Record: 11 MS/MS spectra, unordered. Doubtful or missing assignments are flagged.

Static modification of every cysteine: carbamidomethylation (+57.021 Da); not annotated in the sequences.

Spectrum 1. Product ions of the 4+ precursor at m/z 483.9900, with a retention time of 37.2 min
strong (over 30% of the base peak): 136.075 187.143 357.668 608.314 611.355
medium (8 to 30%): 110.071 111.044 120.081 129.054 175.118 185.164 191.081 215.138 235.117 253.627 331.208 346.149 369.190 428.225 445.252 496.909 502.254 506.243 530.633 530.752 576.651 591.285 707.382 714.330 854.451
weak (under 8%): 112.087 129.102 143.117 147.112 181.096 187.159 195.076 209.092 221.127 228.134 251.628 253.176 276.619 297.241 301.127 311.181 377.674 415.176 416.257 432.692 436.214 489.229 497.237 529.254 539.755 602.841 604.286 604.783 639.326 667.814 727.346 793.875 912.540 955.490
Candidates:
  TLNPHYNHTFVYNGVR as its M+1 isotope, probability 85%
Elemental formula: C88H126N26O24; Calculated mass: 1930.9438 Da; Precursor neutral mass: 1931.931 Da (M+1 peak); Order not shown by the fragments: T1-L2, N3-H8, G14-V15
What each peak is:
* 187.143 = a2
* 608.314 = y5
* 136.075 = imm Y
* 445.252 = y4
* 707.382 = y6
* 175.118 = y1
* 331.208 = y3
* 110.071 = imm H
* 120.081 = imm F
* 215.138 = b2
* 530.752 = b9-H2O++
* 428.225 = y4-NH3
* 854.451 = y7
* 591.285 = y5-NH3
* 235.117 = PH internal
* 228.134 = LN internal
* 604.783 = b10-H2O++ isotope
* 489.229 = b8++
* 539.755 = b9++
* 604.286 = b10-H2O++
* 955.490 = y8
* 112.087 = imm R-NH3
* 793.875 = y13-NH3++
* 301.127 = HY internal

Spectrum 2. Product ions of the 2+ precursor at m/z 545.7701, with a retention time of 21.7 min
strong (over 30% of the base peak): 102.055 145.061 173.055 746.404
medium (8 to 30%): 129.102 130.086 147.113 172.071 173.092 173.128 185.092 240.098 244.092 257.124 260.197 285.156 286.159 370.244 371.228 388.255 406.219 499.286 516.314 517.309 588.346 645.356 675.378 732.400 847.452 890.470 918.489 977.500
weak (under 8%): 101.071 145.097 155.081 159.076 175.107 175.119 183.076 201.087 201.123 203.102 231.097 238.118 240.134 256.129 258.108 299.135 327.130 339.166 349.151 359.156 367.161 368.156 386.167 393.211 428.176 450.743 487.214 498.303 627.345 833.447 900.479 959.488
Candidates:
  [+43.0058]-EATTEQQLK, probability 99%
Elemental formula: C44H75N13O19; Calculated mass: 1089.5302 Da; Precursor neutral mass: 1089.526 Da; Order not shown by the fragments: none
What each peak is:
* 173.055 = b1
* 102.055 = imm E
* 145.061 = a1
* 746.404 = y6
* 645.356 = y5
* 147.113 = y1
* 918.489 = y8
* 847.452 = y7
* 244.092 = b2
* 260.197 = y2
* 516.314 = y4
* 130.086 = y1-NH3
* 499.286 = y4-NH3
* 129.102 = y1-H2O
* 388.255 = y3
* 371.228 = y3-NH3
* 257.124 = QQ internal
* 173.092 = AT internal
* 370.244 = y3-H2O
* 240.098 = EQ-H2O internal
* 185.092 = TT-H2O internal
* 498.303 = y4-H2O
* 487.214 = TEQQ internal
* 627.345 = y5-H2O
* 368.156 = EQQ-H2O internal
* 359.156 = TEQ internal
* 900.479 = y8-H2O
* 386.167 = EQQ internal
* 327.130 = b3-H2O
* 258.108 = EQ internal
* 155.081 = AT-H2O internal
* 203.102 = TT internal
* 175.107 = TT-CO internal
* 101.071 = imm Q
* 428.176 = b4-H2O
* 231.097 = TE internal
* 145.097 = AT-CO internal
* 450.743 = y8-H2O++

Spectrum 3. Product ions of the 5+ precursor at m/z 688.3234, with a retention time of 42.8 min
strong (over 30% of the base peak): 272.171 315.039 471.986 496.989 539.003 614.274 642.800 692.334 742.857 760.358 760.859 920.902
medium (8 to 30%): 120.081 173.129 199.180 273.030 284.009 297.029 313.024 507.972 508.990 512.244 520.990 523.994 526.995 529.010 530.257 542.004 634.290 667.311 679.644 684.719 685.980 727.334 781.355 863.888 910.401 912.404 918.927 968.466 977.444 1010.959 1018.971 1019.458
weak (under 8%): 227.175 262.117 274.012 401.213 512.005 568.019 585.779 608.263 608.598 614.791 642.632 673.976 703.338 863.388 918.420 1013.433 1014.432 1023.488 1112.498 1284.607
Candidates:
  PTNHMEALGHDHLGTNDLTVGGFLENHEEPR, probability 90%
Elemental formula: C146H221N45O50S; Calculated mass: 3436.5855 Da; Precursor neutral mass: 3436.581 Da; Order not shown by the fragments: P1-L13, G14-N16, P30-R31
What each peak is:
* 642.800 = y11++
* 614.274 = b17+++
* 920.902 = b17++
* 742.857 = y13++
* 692.334 = y12++
* 272.171 = y2
* 1018.971 = b19-H2O++
* 781.355 = y6
* 977.444 = b18++
* 1019.458 = b19-NH3++
* 910.401 = y7
* 512.244 = y8++
* 667.311 = y5
* 727.334 = b13++
* 684.719 = precursor-H2O^5
* 120.081 = imm F
* 530.257 = y4
* 634.290 = y11-NH3++
* 262.117 = GGF internal
* 1023.488 = y8
* 863.388 = b16++
* 585.779 = y9++
* 401.213 = y3

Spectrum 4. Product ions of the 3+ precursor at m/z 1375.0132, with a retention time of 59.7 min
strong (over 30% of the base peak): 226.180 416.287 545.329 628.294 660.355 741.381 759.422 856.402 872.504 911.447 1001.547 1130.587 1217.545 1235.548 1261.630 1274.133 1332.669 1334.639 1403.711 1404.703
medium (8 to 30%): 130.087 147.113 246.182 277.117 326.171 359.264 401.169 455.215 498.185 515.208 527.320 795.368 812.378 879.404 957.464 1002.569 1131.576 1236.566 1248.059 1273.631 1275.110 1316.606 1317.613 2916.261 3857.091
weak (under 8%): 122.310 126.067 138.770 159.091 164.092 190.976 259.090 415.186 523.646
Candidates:
  [+42.0106]-SGDDLFPKDDKGNAIGGKATFLDAWEAMEELVDEGLVK, probability 85%
Elemental formula: C182H280N44O63S; Calculated mass: 4121.9780 Da; Precursor neutral mass: 4122.018 Da; Order not shown by the fragments: S1-G12, N13-E26
What each peak is:
* 660.355 = y6
* 759.422 = y7
* 1130.587 = y10
* 416.287 = y4
* 1261.630 = y11
* 1332.669 = y12
* 545.329 = y5
* 872.504 = y8
* 1001.547 = y9
* 856.402 = b17-H2O++
* 1403.711 = y26++
* 1317.613 = b12
* 246.182 = y2
* 359.264 = y3
* 401.169 = GDDL internal
* 527.320 = y5-H2O
* 130.087 = y1-NH3
* 147.113 = y1
* 259.090 = EE internal
* 159.091 = imm W

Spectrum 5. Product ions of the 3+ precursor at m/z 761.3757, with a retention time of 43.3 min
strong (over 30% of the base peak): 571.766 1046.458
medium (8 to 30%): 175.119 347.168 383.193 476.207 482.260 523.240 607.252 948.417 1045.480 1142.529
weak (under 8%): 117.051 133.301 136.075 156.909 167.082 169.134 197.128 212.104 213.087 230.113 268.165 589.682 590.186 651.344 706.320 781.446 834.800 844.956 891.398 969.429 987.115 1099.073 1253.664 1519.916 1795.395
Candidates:
  VPVADVSLETQPPGGQVMEGDR as its M+1 isotope, probability 90%
Elemental formula: C96H157N27O35S; Calculated mass: 2280.1056 Da; Precursor neutral mass: 2281.105 Da (M+1 peak); Order not shown by the fragments: V1-P2, V3-D5, V6-L8, E9-Q11, G15-Q16, G20-D21
What each peak is:
* 571.766 = y11++
* 175.119 = y1
* 1045.480 = y10
* 523.240 = y10++
* 383.193 = PVAD internal
* 948.417 = y9
* 482.260 = b5
* 1142.529 = y11
* 607.252 = y5
* 347.168 = y3
* 476.207 = y4
* 212.104 = PGG internal
* 169.134 = a2
* 706.320 = y6
* 781.446 = b8
* 197.128 = b2
* 891.398 = y8
* 230.113 = TQ internal
* 268.165 = PVA internal

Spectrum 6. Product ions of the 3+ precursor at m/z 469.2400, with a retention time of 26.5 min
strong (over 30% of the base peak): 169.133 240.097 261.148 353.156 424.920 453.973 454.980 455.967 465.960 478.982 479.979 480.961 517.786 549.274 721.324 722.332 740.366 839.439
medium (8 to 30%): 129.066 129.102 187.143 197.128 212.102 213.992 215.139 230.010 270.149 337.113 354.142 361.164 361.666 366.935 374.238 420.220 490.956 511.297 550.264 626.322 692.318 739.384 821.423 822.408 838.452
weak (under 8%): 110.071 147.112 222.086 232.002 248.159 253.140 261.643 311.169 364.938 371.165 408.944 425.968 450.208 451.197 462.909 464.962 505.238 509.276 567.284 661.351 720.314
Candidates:
  QQNPVVNN[+0.9840]HIGGK, probability 90%
Elemental formula: C59H96N20O20; Calculated mass: 1404.7110 Da; Precursor neutral mass: 1404.698 Da; Order not shown by the fragments: Q1-N3, P4-V5, I10-G12
What each peak is:
* 839.439 = y8
* 353.156 = b3-H2O
* 740.366 = y7
* 240.097 = b2-NH3
* 549.274 = b5-H2O
* 511.297 = y5
* 626.322 = y6
* 354.142 = b3-NH3
* 374.238 = y4
* 822.408 = y8-NH3
* 129.102 = y1-H2O
* 420.220 = y8++
* 550.264 = b5-NH3
* 311.169 = NPV internal
* 567.284 = b5
* 451.197 = b4-NH3
* 450.208 = b4-H2O
* 371.165 = b3
* 110.071 = imm H
* 147.112 = y1

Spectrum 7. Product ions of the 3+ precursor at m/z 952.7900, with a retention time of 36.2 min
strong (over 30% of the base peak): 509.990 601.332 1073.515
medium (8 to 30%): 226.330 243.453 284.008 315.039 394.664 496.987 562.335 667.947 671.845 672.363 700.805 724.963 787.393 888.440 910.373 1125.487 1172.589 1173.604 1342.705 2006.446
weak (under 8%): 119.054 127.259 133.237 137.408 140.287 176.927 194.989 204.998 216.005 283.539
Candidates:
  ETEQDRPSQNN[+0.9840]TIGLVGQTDAPEVTR, probability 25%
  ETEQDRPSQN[+0.9840]NTIGLVGQTDAPEVTR, probability 20%
  ETEQDRPSQ[+0.9840]NNTIGLVGQTDAPEVTR, probability 15%
  ETEQ[+0.9840]DRPSQNNTIGLVGQTDAPEVTR, probability 15%
Precursor neutral mass: 2855.348 Da
What each peak is (best match):
* 1073.515 = y10
* 601.332 = y5
* 888.440 = y8
* 672.363 = y6
* 787.393 = y7
* 1342.705 = y13
* 1172.589 = y11
* 671.845 = y13++

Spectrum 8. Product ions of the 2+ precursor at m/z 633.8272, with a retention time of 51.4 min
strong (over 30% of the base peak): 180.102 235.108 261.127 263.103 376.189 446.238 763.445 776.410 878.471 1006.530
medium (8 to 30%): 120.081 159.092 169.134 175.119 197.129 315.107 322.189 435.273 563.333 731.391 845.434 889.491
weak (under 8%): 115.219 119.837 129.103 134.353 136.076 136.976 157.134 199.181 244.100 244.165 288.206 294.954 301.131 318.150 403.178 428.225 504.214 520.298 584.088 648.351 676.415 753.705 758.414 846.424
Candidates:
  LM[+15.9949]GADSLQLFR, probability 99%
Elemental formula: C55H91N15O17S; Calculated mass: 1265.6438 Da; Precursor neutral mass: 1265.640 Da; Order not shown by the fragments: L1-M2
What each peak is:
* 1006.530 = y9
* 261.127 = b2
* 878.471 = y7
* 763.445 = y6
* 175.119 = y1
* 120.081 = imm F
* 322.189 = y2
* 563.333 = y4
* 435.273 = y3
* 197.129 = b2-CH4SO
* 676.415 = y5
* 318.150 = b3
* 504.214 = b5

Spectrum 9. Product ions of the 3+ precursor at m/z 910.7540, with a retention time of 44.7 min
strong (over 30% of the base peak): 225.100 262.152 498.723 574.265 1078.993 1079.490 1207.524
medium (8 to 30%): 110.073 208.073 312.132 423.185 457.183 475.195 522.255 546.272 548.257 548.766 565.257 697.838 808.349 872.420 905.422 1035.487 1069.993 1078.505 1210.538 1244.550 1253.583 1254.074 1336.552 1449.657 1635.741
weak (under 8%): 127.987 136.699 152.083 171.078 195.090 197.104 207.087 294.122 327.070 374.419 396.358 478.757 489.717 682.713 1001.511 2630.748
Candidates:
  SHSYVPMGHVWLEGDNLQN[+0.9840]STDSR, probability 80%
  SHSYVPMGHVWLEGDNLQ[+0.9840]NSTDSR, probability 20%
Precursor neutral mass: 2729.240 Da
What each peak is (best match):
* 225.100 = b2
* 1079.490 = y19++ isotope
* 574.265 = b5
* 498.723 = b9++
* 1207.524 = y11
* 262.152 = y2
* 1078.993 = y19++
* 1635.741 = y14
* 1254.074 = y22++ isotope
* 565.257 = y5
* 110.073 = imm H
* 1336.552 = y12
* 312.132 = b3
* 423.185 = PMGH internal
* 1449.657 = y13
* 1253.583 = y22++
* 475.195 = b4
* 905.422 = b16++
* 546.272 = a5
* 548.257 = b10++
* 1035.487 = y9
* 808.349 = y7
* 522.255 = PMGHV internal
* 697.838 = b12++
* 457.183 = b4-H2O
* 1069.993 = y19-H2O++
* 1244.550 = y22-H2O++
* 489.717 = b9-H2O++
* 207.087 = b2-H2O
* 195.090 = GH internal
* 294.122 = b3-H2O
* 197.104 = a2

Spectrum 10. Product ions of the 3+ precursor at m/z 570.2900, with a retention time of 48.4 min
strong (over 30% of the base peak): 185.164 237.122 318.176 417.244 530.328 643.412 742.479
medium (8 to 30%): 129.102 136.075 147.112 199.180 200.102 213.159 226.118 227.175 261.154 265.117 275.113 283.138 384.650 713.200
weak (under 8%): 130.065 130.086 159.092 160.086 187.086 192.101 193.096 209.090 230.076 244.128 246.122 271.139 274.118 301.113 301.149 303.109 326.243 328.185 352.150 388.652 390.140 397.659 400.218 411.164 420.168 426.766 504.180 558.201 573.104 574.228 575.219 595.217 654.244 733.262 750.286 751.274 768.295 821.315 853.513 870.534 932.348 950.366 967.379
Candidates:
  TYSWDN[+0.9840]AQVILVGNK, probability 50%
  TYSWDN[+0.9840]AQVLLVGNK, probability 50%
Precursor neutral mass: 1707.848 Da
What each peak is (best match):
* 237.122 = a2
* 417.244 = y4
* 643.412 = y6
* 530.328 = y5
* 318.176 = y3
* 742.479 = y7
* 185.164 = VI-CO internal
* 129.102 = y1-H2O
* 265.117 = b2
* 136.075 = imm Y
* 213.159 = VI internal
* 199.180 = IL-CO internal
* 261.154 = y2
* 147.112 = y1
* 227.175 = IL internal
* 200.102 = AQ internal
* 301.149 = y3-NH3
* 130.086 = y1-NH3
* 244.128 = y2-NH3
* 246.122 = SW-CO internal
* 967.379 = b8
* 870.534 = y8
* 159.092 = imm W
* 274.118 = SW internal
* 326.243 = VIL internal
* 853.513 = y8-NH3
* 352.150 = b3
* 400.218 = y4-NH3
* 271.139 = VGN internal
* 821.315 = b7-H2O

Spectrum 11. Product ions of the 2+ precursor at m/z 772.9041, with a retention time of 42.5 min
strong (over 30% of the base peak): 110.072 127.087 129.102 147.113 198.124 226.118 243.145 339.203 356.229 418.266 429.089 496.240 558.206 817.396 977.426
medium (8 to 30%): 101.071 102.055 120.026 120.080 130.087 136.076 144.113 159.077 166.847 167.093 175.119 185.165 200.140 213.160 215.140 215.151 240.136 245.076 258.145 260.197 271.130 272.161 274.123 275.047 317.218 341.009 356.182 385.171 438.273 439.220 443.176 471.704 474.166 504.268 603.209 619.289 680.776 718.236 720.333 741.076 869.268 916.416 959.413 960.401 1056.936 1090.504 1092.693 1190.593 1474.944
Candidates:
  [+43.0058]-KAIVICPTDEDLK, probability 50%
  K[+43.0058]AIVICPTDEDLK, probability 50%
Precursor neutral mass: 1543.794 Da
What each peak is (best match):
* 129.102 = y1-H2O
* 339.203 = b3-NH3
* 817.396 = y7
* 243.145 = b2
* 558.206 = PTDED internal
* 356.229 = b3
* 977.426 = y8
* 226.118 = b2-NH3
* 147.113 = y1
* 260.197 = y2
* 1090.504 = y9
* 215.151 = a2
* 130.087 = y1-NH3
* 144.113 = a1
* 102.055 = imm E
* 504.268 = y4
* 443.176 = PTDE internal
* 474.166 = CPTD internal
* 960.401 = y8-NH3
* 720.333 = y6
* 619.289 = y5
* 959.413 = y8-H2O
* 438.273 = b4-NH3

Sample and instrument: Sample: Homo sapiens. Proteins were digested with trypsin. Acquired with HCD fragmentation.